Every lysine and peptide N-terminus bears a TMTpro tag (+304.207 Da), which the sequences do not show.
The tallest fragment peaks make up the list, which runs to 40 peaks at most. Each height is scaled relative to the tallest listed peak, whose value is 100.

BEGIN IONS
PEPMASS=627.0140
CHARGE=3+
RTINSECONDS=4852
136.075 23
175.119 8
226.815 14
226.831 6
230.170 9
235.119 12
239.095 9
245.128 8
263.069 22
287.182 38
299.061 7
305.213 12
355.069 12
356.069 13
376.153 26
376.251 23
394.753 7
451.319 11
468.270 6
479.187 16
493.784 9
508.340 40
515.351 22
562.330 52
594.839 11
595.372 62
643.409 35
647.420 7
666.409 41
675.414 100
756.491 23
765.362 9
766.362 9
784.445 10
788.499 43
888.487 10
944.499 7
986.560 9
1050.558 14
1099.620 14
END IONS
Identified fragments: 451.319 -> y1 +K | 508.340 -> y2 +G | 595.372 -> y3 +S | 666.409 -> y4 +A | 944.499 -> y6 +DY | 376.251 -> b1 +A | 562.330 -> b2 +W | 675.414 -> b3 +I | 788.499 -> b4 +L | 1050.558 -> b6 +M(ox)D | 986.560 -> b6-CH4SO | 647.420 -> a3 | 263.069 -> internal M(ox)D | 376.153 -> internal LM(ox)D | 136.075 -> imm Y | 305.213 -> tag ion
Rank 1: AWILM(ox)DYASGK
Probability: 99%
Monoisotopic mass: 1878.0207 Da
Mass error: -0.3 ppm
Backbone bonds with an ion: 10 of 10
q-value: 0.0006
Observed mass: 1878.020 Da
Order not shown by the fragments: none

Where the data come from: enzyme=trypsin. The instrument used was Orbitrap Fusion Lumos.